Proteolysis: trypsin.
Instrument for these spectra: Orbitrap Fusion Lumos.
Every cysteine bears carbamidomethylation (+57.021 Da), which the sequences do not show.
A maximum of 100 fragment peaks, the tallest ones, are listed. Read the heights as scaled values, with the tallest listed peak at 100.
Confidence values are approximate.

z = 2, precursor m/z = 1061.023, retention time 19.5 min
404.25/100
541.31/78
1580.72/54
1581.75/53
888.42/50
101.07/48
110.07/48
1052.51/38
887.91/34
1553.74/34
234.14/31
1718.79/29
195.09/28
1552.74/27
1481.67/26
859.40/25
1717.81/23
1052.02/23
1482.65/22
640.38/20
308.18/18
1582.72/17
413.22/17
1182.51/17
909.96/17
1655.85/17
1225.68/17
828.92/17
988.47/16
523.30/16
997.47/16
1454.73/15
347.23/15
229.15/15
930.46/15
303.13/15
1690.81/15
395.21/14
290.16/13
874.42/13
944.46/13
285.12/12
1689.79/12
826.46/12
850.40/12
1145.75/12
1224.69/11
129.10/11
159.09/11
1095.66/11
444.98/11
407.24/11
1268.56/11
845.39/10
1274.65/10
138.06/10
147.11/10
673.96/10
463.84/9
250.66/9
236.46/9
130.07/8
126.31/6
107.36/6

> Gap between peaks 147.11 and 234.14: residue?
gap=87.03; residue=serine (S); residue mass=87.03

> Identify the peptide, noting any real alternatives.
SSQYSNTEERLWVHGLSK (99%)

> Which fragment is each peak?
404.25: y_4
541.31: y_5
1580.72: b_13
888.42: b_15++ M+1
101.07: imm Q
110.07: imm H
1052.51: precursor-NH3++
887.91: b_15++
1553.74: a_13 M+1
234.14: y_2
195.09: int(HG)
1552.74: a_13
1481.67: b_12
859.40: b_14++
1717.81: b_14
1052.02: precursor-H2O++
640.38: y_6
308.18: int(HGL)
1182.51: b_10
909.96: y_15++
1655.85: y_14
523.30: y_5-H2O
347.23: y_3
303.13: b_3
395.21: int(HGLS)
944.46: b_16++
285.12: b_3-H2O
826.46: y_7
850.40: b_14-H2O++
1224.69: y_10
129.10: y_1-H2O
159.09: imm W
1095.66: y_9
407.24: int(VHGL)
147.11: y_1

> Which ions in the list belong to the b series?
b3, b10, b12, b13, b14, b15 and b16.

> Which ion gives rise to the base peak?
m/z 404.25 is identified as y_4, representing the last 4 residues (GLSK), charge 1+.

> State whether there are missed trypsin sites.
1 left uncut: after R10.